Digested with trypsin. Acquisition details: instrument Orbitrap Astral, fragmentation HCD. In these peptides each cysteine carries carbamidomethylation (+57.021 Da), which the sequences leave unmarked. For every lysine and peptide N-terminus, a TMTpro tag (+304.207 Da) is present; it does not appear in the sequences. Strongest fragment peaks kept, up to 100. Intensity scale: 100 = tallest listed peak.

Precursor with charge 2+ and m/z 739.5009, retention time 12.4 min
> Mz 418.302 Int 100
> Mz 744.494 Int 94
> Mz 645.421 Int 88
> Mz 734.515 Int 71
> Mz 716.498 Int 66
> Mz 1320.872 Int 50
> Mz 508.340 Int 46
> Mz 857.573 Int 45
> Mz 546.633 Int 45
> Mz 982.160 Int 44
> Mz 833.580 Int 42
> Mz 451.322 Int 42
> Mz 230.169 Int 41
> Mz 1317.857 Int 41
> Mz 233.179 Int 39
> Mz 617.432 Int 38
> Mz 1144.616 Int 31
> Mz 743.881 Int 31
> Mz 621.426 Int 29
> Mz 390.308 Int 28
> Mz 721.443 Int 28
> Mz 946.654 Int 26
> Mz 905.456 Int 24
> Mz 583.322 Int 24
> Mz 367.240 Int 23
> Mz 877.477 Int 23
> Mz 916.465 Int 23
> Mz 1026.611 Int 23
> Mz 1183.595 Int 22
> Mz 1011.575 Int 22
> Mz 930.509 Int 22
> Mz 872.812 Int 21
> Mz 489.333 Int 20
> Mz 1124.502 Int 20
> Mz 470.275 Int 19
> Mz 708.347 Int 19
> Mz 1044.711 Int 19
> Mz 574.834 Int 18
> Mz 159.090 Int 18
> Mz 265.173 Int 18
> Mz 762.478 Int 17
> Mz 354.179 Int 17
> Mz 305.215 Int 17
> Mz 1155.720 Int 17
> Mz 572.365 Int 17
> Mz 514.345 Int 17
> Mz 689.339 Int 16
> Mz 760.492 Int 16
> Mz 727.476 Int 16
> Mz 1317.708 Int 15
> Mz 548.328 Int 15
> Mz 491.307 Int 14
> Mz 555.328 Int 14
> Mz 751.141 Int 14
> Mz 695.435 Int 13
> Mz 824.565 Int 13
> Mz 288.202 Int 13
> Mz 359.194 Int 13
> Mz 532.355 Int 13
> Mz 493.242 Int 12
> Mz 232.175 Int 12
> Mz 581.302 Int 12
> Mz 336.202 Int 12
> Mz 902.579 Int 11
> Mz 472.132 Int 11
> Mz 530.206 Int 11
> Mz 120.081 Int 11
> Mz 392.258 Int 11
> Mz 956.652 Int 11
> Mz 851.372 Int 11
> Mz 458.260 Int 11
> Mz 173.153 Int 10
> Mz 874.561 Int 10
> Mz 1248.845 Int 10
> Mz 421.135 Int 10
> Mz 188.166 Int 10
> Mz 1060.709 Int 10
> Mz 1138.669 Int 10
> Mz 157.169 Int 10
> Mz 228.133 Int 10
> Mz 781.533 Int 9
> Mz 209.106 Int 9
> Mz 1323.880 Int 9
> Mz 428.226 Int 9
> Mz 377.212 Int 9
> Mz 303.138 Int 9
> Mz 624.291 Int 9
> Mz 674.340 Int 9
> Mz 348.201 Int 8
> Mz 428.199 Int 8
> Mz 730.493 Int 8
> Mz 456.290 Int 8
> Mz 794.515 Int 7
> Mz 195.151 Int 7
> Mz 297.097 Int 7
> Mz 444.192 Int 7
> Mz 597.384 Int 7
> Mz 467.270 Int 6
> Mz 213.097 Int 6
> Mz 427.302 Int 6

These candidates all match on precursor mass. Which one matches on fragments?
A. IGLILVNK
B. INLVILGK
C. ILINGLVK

INLVILGK (B). b and y ion matches: 3 for A, 11 for B and 3 for C.

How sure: high, 99%
Interpreted peaks: y1 (451.322); y2 (508.340); y3 (621.426); y4 (734.515); y5 (833.580); y6 (946.654); y7 (1060.709); b1 (418.302); b3 (645.421); b4 (744.494); b5 (857.573); y2-NH3 (491.307); y4-H2O (716.498); b4-NH3 (727.476); a1 (390.308); a3 (617.432); prec-H2O++ (730.493); tag ion (305.215)